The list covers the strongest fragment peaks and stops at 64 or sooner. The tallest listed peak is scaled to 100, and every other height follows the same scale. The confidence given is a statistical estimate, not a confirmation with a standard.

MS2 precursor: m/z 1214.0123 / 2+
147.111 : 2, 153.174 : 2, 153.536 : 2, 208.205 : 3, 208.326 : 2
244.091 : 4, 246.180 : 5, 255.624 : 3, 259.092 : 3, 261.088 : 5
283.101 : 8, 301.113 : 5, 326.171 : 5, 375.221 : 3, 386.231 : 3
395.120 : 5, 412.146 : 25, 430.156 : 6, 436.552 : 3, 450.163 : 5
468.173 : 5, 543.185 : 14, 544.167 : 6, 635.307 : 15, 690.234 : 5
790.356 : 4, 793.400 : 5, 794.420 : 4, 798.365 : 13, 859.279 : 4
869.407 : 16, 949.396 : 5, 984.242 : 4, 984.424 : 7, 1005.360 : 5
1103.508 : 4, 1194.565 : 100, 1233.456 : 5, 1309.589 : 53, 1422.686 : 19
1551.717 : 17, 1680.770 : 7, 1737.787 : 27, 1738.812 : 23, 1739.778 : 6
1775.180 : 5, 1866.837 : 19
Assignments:
y1 147.111
int. NE 244.091
y2 246.180
int. EE 259.092
int. EM 261.088
b3-H2O 283.101
b3 301.113
int. LDP 326.171
y3 375.221
b4-H2O 412.146
b4 430.156
b5-H2O 543.185
b5-NH3 544.167
y5 635.307
b6 690.234
y6 798.365
b8-NH3 859.279
y7 869.407
y8 984.424
b9 1005.360
y10 1194.565
b11 1233.456
y11 1309.589
y12 1422.686
y13 1551.717
y14 1680.770
y15 1737.787
y16 1866.837
ID: EGNEMEGEELDPLDAYMEEVK, almost certain
Molecular formula: C101H155N23O42S2
Share of listed intensity explained: 81%
Backbone bonds with an ion: 16 of 20
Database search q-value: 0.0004
Protein: Probable ATP-dependent RNA helicase DDX46 (DDX46, Q7L014)
Protein's organism: Homo sapiens
Observed mass: 2426.010 Da
Order not fixed by the main ion series: E1-N3, P12-L13, M17-E18

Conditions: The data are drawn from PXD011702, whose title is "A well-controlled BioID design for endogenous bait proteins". Taxon: Homo sapiens. HCT116 cells, doxorubicin 1 µM and biotin 50 µM for 24 h, RIPA lysis, streptavidin bead enrichment of biotinylated proteins, on-bead trypsin digestion, label-free LC-MS/MS on Q Exactive (HCD). Experimental condition: strain: HCT116; material: cells; treatment: doxorubicin and biotin; dose: doxorubicin 1 µM; biotin 50 µM; time: 24 h; medium: McCoy's 5A with dialyzed FBS; extract: streptavidin enrichment of biotinylated proteins. enzyme=trypsin. Instrument | Q Exactive. Processing: isotope clusters collapsed and converted to charge 1; other peaks left as measured.